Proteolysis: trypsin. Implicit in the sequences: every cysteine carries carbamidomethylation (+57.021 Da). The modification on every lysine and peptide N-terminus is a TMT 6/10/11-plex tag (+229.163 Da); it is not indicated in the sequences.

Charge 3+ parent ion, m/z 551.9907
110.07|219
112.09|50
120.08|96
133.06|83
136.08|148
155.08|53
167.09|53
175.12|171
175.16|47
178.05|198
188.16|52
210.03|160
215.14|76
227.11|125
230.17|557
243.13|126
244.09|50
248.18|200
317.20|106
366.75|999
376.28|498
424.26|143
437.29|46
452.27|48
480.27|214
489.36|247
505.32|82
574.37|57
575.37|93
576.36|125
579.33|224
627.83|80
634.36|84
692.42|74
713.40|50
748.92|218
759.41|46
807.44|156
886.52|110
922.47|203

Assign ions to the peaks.
376.28	y1
489.36	y2
366.75	y4++
424.26	y5++
317.20	b1
480.27	b2
579.33	b3
692.42	b4
807.44	b5
922.47	b6
452.27	a2
112.09	Imm-R-NH3
136.08	Imm-Y
230.17	cleaved tag

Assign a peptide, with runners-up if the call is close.
  SYVLDDSRIK (confidence 99%)